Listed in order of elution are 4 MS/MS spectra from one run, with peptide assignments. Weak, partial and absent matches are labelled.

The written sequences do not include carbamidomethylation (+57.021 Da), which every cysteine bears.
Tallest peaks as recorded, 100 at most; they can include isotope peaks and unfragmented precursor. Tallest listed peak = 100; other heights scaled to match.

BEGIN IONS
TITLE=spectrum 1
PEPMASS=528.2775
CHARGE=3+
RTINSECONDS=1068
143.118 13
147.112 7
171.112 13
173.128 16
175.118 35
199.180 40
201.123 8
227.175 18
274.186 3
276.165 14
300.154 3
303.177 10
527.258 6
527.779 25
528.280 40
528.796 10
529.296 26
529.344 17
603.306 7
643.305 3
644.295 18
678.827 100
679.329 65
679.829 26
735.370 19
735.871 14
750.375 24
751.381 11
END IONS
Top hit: ILAQ(+0.98)QGRPDTPETR 45%; alternatively ILAQQ(+0.98)GRPDTPETR 40%
These differ only in where the modification sits.
Interpreted peaks, assuming the first:
* 678.83 = y12(2+)
* 679.33 = y12(2+)+i
* 528.28 = precursor(3+)
* 199.18 = a2
* 175.12 = y1
* 679.83 = y12(2+)+2i
* 735.37 = y13(2+)
* 227.18 = b2
* 276.17 = y2
* 735.87 = y13(2+)+i
* 603.31 = y5
* 643.31 = y11(2+)

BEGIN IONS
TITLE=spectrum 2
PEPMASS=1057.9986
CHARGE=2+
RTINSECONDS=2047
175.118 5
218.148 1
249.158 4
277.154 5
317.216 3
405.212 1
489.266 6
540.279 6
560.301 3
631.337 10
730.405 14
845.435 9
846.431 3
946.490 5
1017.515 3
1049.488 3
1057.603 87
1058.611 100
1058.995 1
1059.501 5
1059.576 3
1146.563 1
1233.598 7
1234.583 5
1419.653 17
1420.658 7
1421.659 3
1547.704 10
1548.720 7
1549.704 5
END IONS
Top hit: LYAGYGAGESEATN(+0.98)VAAGDVAK 99%
Mods: deamidation on N14 | Error: +1.1 ppm | Explained intensity: 36% | Cleavages seen: 15 of 21
Interpreted peaks:
* 1419.65 = y15
* 730.41 = y8
* 631.34 = y7
* 1547.70 = y17
* 845.44 = y9
* 1233.60 = y13
* 1420.66 = y15+i
* 1548.72 = y17+i
* 489.27 = y5
* 946.49 = y10
* 277.15 = b2
* 249.16 = a2
* 560.30 = y6
* 1017.52 = y11
* 1049.49 = precursor-NH3(2+)
* 846.43 = y9+i
* 1421.66 = y15+2i
* 317.22 = y3
* 1146.56 = y12
* 218.15 = y2
* 405.21 = b4

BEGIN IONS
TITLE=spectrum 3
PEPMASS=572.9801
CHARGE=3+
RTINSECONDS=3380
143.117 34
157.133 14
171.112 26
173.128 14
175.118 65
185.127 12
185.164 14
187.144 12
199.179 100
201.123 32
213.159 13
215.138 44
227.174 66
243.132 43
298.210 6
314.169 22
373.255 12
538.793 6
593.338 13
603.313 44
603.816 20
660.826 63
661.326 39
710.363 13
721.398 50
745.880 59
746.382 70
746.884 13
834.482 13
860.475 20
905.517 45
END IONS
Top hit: LLAVDQ(+0.98)GFDRLDVVR 98%
Mods: deamidation on Q6 | Error: -1.3 ppm | Explained intensity: 69% | Cleavages seen: 7 of 14
Interpreted peaks:
* 199.18 = a2
* 746.38 = y13(2+)+i
* 227.17 = b2
* 175.12 = y1
* 660.83 = y11(2+)
* 745.88 = y13(2+)
* 603.31 = y10(2+)
* 661.33 = y11(2+)+i
* 143.12 = int AV-CO
* 171.11 = int AV
* 314.17 = int DVV
* 603.82 = y10(2+)+i
* 157.13 = int LA-CO
* 710.36 = y12(2+)
* 746.88 = y13(2+)+2i
* 185.13 = int LA
* 373.26 = y3
* 298.21 = b3
* 538.79 = y9(2+)

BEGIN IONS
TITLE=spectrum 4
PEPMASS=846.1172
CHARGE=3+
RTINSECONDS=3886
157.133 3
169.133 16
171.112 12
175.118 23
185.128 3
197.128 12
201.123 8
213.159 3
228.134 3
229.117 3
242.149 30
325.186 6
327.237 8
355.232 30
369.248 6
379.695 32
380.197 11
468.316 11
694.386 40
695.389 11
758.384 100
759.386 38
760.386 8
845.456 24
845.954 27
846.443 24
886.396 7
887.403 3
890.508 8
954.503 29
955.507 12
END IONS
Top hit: VAAIIVEPVQGEGGFNPVPPELM(+15.99)R picked at isotope +1 60%; alternatively VAAIIVEPVQGEGGFNPVP(+15.99)PELMR picked at isotope +1 15%; alternatively VAAIIVEPVQGEGGFNPVPP(+15.99)ELMR picked at isotope +1 15%
These differ only in where the modification sits.
Interpreted peaks, assuming the first:
* 758.38 = y6
* 694.39 = y6-CH4SO
* 759.39 = y6+i
* 379.70 = y6(2+)
* 242.15 = b3
* 355.23 = b4
* 954.50 = y8
* 175.12 = y1
* 169.13 = int PV-CO
* 955.51 = y8+i
* 171.11 = b2
* 197.13 = int PV
* 380.20 = y6(2+)+i
* 695.39 = y6-CH4SO+i
* 468.32 = b5
* 890.51 = y8-CH4SO
* 760.39 = y6+2i
* 201.12 = int VE-CO
* 327.24 = a4
* 369.25 = int AAII
* 325.19 = int PVQ
* 213.16 = int IV
* 157.13 = int AI-CO
* 185.13 = int AI
* 228.13 = int VQ
* 229.12 = int VE

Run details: Protease: trypsin. MS used: Q Exactive HF.